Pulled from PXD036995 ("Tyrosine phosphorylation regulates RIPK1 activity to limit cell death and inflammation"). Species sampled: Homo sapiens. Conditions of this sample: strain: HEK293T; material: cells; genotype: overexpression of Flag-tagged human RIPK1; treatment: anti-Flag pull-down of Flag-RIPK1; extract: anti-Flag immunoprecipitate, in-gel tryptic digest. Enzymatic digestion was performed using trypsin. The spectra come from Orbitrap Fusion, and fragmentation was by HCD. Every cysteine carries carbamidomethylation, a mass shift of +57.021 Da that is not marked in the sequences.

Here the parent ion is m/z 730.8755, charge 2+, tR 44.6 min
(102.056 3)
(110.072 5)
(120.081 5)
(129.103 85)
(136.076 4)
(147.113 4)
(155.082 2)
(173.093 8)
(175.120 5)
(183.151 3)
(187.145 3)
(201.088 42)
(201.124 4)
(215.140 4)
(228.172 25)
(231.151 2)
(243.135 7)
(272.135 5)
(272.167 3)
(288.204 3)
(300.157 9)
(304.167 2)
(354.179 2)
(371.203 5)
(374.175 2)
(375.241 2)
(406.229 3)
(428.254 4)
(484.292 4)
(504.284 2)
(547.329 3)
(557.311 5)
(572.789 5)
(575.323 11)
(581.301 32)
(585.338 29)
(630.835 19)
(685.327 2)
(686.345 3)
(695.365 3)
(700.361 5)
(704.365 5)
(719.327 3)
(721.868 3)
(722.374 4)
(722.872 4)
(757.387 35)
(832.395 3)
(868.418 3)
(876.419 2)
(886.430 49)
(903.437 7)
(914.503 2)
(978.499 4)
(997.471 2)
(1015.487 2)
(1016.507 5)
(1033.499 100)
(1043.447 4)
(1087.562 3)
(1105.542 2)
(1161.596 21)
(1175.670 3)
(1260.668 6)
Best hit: LEMAIAFHSNAEK (prob. 90%)
Chemical formula: C64H101N17O20S; Calculated monoisotopic mass: 1459.7129 Da; Share of listed intensity explained: 23%; Cleavages seen: 7 of 12; Source protein: SEC14 domain and spectrin repeat-containing protein 1 (SESTD1, Q86VW0); Protein positions: 601-613; Organism: Homo sapiens; Stretches of unproven order: L1-E2, H8-E12
Annotation: 102.056: imm. E, 110.072: imm. H, 120.081: imm. F, 129.103: y1-H2O, 147.113: y1, 215.140: a2, 243.135: b2, 374.175: b3, 685.327: y6, 721.868: prec-H2O²⁺, 722.374: prec-H2O²⁺ 13C, 722.872: prec-H2O²⁺ 13C2, 832.395: y7, 903.437: y8, 1016.507: y9, 1087.562: y10